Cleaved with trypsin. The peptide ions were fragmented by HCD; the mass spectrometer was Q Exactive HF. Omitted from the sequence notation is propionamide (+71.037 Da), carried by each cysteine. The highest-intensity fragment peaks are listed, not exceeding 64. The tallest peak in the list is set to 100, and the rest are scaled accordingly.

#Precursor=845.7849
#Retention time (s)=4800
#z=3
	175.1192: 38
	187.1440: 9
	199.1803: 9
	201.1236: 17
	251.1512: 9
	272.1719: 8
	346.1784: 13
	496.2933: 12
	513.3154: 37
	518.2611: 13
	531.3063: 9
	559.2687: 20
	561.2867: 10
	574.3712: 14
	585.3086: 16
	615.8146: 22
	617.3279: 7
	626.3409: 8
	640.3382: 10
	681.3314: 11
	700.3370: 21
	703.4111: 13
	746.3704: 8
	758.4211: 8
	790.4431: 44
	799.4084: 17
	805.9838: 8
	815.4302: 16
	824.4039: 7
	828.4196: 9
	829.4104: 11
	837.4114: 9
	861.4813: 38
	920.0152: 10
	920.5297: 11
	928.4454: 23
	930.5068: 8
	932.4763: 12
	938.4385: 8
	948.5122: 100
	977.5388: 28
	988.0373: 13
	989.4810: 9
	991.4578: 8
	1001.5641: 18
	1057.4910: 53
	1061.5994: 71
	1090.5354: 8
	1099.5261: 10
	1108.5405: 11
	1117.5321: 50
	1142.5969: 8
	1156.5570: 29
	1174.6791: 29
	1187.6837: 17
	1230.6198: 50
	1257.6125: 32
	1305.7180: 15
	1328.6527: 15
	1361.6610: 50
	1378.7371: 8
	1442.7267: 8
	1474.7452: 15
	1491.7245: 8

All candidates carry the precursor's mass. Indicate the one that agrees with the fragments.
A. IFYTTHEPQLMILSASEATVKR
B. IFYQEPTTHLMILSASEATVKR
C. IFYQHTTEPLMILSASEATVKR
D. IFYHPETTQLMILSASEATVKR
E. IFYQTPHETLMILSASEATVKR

D, namely IFYHPETTQLMILSASEATVKR. For the b and y ions, the match counts are 18 for A, 17 for B, 18 for C, 20 for D and 17 for E.

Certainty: 99%
Identified fragments: 175.1192 [y1], 201.1236 [LS internal], 531.3063 [y10++], 559.2687 [b9++], 561.2867 [b4], 574.3712 [y5], 615.8146 [b10++], 681.3314 [b11++], 703.4111 [y6], 790.4431 [y7], 829.4104 [b14-NH3++], 861.4813 [y8], 930.5068 [y9-H2O], 948.5122 [y9], 988.0373 [y18++], 989.4810 [b8], 1061.5994 [y10], 1099.5261 [b9-H2O], 1108.5405 [b20-NH3++], 1117.5321 [b9], 1174.6791 [y11], 1230.6198 [b10], 1305.7180 [y12], 1361.6610 [b11], 1474.7452 [b12]